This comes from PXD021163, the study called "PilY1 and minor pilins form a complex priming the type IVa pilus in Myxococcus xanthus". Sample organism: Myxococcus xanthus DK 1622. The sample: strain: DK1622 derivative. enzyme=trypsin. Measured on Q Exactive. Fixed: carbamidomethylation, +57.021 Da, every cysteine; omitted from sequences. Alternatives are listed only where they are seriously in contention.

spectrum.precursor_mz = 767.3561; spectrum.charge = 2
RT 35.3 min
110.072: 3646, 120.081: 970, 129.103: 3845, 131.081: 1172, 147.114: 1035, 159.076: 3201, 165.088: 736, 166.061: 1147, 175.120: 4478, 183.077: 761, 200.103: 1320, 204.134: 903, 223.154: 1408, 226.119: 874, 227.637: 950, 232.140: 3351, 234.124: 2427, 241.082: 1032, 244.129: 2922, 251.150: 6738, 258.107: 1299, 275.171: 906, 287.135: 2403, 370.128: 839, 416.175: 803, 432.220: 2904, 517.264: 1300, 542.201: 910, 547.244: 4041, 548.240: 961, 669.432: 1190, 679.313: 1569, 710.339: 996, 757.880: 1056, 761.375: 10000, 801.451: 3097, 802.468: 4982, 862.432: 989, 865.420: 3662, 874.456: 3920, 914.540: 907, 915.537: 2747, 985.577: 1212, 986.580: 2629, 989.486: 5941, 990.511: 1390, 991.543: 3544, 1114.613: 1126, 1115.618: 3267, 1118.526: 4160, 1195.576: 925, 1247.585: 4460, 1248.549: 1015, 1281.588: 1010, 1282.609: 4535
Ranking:
1. SAQEEDITIDAEGR (0.99)
Mods: none
Formula: C61H100N18O28
Theoretical neutral mass: 1532.6954 Da
Explained intensity: 42%
Bonds covered: 10 of 13
Taxon: Myxococcus xanthus
Measured neutral mass: 1532.698 Da
Order not shown by the fragments: S1-A2, T8-I9, A11-E12
Fragment ions: 761.375 -> y7, 989.486 -> y9, 175.120 -> y1, 1247.585 -> y11, 1118.526 -> y10, 547.244 -> y5, 874.456 -> y8, 232.140 -> y2, 159.076 -> b2, 432.220 -> y4, 287.135 -> b3, 679.313 -> y12-H2O^2, 200.103 -> internal-AQ, 258.107 -> internal-QE, 131.081 -> a2, 416.175 -> b4
Likely also present: SSDKEALGATAVNIR [z=2] - 801.451 -> y8, 914.540 -> y9, 985.577 -> y10, 1114.613 -> y11